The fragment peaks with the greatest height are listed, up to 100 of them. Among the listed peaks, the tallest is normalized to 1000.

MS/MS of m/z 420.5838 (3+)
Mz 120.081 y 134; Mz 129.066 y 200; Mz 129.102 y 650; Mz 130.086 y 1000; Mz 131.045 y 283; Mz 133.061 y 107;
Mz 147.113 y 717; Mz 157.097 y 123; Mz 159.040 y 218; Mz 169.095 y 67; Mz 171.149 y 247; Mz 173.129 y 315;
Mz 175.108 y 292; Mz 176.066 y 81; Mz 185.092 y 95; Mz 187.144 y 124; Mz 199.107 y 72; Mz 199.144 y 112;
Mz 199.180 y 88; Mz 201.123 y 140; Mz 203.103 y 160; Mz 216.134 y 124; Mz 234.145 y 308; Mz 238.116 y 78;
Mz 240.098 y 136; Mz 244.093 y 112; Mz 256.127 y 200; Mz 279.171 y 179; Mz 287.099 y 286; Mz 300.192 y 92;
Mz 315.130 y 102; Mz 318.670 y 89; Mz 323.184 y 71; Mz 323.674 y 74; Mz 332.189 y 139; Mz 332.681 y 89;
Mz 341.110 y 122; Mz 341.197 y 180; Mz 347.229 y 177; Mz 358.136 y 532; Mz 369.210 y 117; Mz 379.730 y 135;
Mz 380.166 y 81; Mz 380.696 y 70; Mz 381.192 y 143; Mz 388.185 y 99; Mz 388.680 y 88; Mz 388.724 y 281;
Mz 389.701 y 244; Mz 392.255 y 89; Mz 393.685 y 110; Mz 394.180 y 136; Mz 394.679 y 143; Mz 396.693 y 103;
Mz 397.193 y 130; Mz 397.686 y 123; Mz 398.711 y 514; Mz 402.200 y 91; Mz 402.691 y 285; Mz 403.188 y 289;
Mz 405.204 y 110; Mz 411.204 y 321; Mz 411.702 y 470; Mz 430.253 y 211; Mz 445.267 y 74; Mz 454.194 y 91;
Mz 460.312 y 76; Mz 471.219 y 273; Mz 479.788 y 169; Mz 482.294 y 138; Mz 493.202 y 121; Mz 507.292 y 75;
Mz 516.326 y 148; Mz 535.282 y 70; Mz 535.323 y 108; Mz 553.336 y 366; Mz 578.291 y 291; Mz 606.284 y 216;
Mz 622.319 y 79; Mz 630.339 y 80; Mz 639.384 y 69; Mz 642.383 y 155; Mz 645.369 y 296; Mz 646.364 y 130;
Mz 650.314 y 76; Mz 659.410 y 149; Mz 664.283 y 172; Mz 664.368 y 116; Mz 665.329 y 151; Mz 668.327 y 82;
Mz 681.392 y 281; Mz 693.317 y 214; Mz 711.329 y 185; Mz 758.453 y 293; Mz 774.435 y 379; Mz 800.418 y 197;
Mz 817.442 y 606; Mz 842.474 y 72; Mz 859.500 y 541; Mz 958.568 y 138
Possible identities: {"TTVVTLENRVK": "almost certain"}
Mods: none
Mass error: +4.0 ppm
Intensity explained: 26%
Bonds covered: 7 of 10
From protein: Centrosomin isoform X1 (LOC113501081, A0A7E5WBV2)
Organism: Trichoplusia ni
Neutral mass: 1258.730 Da
Residues whose order the peaks leave open: N8-V10
Peak labels: 129.102 is y1-H2O, 130.086 is y1-NH3, 147.113 is y1, 175.108 is a2, 185.092 is b2-H2O, 203.103 is b2, 300.192 is int. TVV, 323.184 is y5 2+, 379.730 is y6 2+, 430.253 is y7 2+, 479.788 is y8 2+, 516.326 is y4, 645.369 is y5, 758.453 is y6, 842.474 is y7-NH3, 859.500 is y7, 958.568 is y8

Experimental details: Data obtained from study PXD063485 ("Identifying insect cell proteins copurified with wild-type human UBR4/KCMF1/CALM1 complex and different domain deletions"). The sample was taken from Trichoplusia ni. The sample: strain: High Five cells; material: purified recombinant human UBR4/KCMF1/CALM1 complex with copurified insect proteins; extract: HisTrap affinity and size-exclusion purification. Proteins were digested with trypsin. Spectra were acquired by HCD fragmentation; the instrument was Orbitrap Exploris 480.